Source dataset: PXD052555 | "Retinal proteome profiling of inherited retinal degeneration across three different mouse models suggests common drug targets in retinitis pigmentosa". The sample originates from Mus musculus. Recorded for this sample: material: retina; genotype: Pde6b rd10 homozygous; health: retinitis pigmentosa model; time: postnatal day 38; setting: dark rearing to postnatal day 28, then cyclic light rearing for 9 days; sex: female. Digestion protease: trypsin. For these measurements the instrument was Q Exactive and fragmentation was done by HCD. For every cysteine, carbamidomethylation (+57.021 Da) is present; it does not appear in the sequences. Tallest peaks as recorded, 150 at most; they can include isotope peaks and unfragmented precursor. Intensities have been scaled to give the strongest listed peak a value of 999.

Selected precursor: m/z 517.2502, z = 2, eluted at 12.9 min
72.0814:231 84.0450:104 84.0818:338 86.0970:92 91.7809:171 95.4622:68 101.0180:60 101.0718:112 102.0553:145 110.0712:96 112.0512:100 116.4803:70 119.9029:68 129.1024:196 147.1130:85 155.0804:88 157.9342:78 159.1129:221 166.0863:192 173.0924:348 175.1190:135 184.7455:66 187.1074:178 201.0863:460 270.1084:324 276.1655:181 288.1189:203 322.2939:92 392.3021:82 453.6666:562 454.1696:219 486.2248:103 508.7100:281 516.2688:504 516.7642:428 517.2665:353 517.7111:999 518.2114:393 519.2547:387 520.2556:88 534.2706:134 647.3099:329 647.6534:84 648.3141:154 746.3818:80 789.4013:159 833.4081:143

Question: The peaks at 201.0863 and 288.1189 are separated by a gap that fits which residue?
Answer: The residue matching the gap of 87.0326 is serine (S), residue mass 87.0320.

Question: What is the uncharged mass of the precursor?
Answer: Applying (m/z − 1.00728) × 2 yields 1032.486 Da.

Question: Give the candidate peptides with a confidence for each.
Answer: {"AESVQGGETR": "99%"}

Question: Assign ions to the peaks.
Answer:
- y1, 175.12
- y2, 276.17
- y5, 519.25
- y6, 647.31
- y7, 746.38
- y8, 833.41
- b2, 201.09
- b3, 288.12
- b3-H2O, 270.11
- a2, 173.09
- internal SV-CO, 159.11
- internal SV, 187.11
- immonium V, 72.08
- immonium E-H2O, 84.05
- immonium Q, 101.07
- immonium E, 102.06
- y5+i, 520.26
- y6+i, 648.31

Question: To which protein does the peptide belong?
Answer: E3 ubiquitin-protein ligase RNF14 (Rnf14, Q9JI90), residues 28 to 37.

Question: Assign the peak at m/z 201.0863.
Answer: The signal at m/z 201.0863 corresponds to b2, namely the first 2 residues (AE), charge 1+.

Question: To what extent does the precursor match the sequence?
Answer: The mass error is +2.2 ppm, as the calculated m/z is 517.2491.